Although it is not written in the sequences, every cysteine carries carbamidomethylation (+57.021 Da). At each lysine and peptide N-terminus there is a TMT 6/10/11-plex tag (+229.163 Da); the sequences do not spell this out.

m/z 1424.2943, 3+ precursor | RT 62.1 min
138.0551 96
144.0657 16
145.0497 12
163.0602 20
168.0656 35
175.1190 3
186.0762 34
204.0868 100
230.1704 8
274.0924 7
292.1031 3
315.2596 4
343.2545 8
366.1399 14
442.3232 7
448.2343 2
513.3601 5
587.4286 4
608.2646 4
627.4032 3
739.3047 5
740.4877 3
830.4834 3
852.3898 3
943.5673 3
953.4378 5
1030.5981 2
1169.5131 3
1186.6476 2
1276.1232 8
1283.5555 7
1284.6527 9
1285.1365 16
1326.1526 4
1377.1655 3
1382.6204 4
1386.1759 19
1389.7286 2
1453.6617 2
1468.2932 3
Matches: unidentified

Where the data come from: This one is from Mus musculus. Protein digestion was performed with trypsin. Instrument and fragmentation method: Orbitrap Exploris 240, HCD.